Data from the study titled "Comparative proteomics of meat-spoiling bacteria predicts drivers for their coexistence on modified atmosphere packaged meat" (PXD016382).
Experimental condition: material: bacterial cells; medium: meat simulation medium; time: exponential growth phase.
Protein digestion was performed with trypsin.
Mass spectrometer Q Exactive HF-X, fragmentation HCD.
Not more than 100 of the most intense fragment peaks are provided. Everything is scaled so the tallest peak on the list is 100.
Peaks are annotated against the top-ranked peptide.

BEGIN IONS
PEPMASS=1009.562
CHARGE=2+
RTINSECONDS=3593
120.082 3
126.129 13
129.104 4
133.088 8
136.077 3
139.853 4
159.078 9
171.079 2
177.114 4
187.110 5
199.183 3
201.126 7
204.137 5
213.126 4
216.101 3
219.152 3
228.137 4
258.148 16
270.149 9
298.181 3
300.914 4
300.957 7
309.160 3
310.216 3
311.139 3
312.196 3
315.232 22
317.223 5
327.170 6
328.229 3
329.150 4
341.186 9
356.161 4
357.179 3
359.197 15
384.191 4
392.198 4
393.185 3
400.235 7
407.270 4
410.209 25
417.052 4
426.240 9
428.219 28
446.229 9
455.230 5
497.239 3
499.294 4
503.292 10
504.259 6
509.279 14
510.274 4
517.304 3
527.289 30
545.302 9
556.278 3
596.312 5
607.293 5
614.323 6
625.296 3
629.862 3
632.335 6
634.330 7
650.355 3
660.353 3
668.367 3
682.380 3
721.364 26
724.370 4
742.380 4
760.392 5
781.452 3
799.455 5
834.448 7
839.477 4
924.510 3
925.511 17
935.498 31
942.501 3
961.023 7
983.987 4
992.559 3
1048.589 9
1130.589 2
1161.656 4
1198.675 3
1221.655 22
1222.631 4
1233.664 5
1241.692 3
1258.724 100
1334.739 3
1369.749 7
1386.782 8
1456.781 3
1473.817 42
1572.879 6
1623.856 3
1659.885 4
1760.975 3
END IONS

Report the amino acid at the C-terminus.
Lysine (K)

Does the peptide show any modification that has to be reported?
Modifications to report: none.

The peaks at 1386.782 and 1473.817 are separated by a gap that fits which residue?
Delta = 87.035; match: serine (S) (residue mass 87.032).

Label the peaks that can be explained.
204.137,y2
317.223,y3
503.292,y5
634.330,y6
721.364,y7
834.448,y8
935.498,y9
1048.589,y10
1258.724,y12
629.862,y12^2
1386.782,y13
1473.817,y14
1572.879,y15
1760.975,y17
159.078,b2
258.148,b3
359.197,b4
446.229,b5
545.302,b6
632.335,b7
760.392,b8
129.104,y1-H2O
187.110,y2-NH3
1241.692,y12-NH3
1369.749,y13-NH3
1456.781,y14-NH3
341.186,b4-H2O
428.219,b5-H2O
527.289,b6-H2O
614.323,b7-H2O
742.380,b8-H2O
517.304,a6
201.126,int(VT)
216.101,int(SQ)
310.216,int(LIT-H2O)
328.229,int(LIT)
357.179,int(GELG)
426.240,int(SQPL)

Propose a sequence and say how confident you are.
1) SAVTSVSQPLITISMGELGK (99%)

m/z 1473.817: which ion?
The peak at m/z 1473.817 comes from y14, that is, the last 14 residues (SQPLITISMGELGK), charge 1+.

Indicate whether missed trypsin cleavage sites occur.
No, none.

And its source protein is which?
3-dehydroquinate dehydratase (C122C_0605, A0ABM9V0M5, Leuconostoc gasicomitatum), residues 237 to 256; the same sequence is also encoded elsewhere (other genes: 1).

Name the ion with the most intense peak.
The annotation at m/z 1258.724 is y12, which stands for the last 12 residues (PLITISMGELGK), charge 1+.